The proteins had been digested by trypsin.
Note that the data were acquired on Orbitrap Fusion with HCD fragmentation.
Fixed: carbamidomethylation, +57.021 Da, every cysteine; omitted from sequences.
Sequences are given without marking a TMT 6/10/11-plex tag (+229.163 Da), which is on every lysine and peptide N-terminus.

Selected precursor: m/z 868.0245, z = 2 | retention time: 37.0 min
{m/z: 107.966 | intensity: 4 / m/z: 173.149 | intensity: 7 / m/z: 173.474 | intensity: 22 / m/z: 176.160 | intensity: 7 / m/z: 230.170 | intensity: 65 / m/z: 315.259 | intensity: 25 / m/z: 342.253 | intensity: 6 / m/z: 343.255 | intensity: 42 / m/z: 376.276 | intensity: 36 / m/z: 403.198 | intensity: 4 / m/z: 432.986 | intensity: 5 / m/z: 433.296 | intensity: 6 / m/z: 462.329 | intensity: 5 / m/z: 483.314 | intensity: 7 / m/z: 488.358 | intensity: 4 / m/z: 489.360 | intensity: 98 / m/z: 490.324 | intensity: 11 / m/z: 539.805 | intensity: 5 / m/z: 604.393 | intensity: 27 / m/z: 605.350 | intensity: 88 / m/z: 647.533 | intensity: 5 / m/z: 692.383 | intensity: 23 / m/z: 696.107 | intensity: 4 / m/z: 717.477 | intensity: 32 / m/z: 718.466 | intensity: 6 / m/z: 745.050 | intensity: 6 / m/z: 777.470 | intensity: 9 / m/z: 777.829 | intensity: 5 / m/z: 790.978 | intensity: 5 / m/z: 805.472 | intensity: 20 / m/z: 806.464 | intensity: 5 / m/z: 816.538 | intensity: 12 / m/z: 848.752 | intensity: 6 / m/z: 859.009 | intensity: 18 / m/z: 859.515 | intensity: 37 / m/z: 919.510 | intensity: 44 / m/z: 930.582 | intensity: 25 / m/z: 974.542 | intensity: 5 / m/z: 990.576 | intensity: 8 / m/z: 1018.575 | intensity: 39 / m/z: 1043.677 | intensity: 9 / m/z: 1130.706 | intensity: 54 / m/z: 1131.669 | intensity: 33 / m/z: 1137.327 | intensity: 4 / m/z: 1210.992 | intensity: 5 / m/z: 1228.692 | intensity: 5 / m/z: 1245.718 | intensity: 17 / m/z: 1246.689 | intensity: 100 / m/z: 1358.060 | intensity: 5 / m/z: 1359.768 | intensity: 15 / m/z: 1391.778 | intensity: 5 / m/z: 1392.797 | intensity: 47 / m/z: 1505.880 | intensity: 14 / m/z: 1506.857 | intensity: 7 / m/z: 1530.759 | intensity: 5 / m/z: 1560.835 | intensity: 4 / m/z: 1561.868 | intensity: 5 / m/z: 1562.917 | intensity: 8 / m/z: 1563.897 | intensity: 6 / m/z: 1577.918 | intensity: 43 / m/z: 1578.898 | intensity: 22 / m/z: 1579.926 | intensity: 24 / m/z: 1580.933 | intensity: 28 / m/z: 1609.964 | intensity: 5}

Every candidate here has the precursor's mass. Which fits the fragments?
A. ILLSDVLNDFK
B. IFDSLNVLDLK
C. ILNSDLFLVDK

B, IFDSLNVLDLK. Count of matched b and y ions: 4 for A, 20 for B and 4 for C.

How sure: secure
Peak labels:
| m/z | ion |
|---|---|
| 230.170 | whole tag |
| 315.259 | a1 |
| 343.255 | b1 |
| 376.276 | y1 |
| 462.329 | a2 |
| 489.360 | y2 |
| 490.324 | b2 |
| 604.393 | y3 |
| 605.350 | b3 |
| 692.383 | b4 |
| 717.477 | y4 |
| 777.470 | a5 |
| 805.472 | b5 |
| 816.538 | y5 |
| 859.009 | parent-H2O++ |
| 859.515 | parent-NH3++ |
| 919.510 | b6 |
| 930.582 | y6 |
| 1018.575 | b7 |
| 1043.677 | y7 |
| 1130.706 | y8 |
| 1131.669 | b8 |
| 1228.692 | b9-H2O |
| 1245.718 | y9 |
| 1246.689 | b9 |
| 1359.768 | b10 |
| 1392.797 | y10 |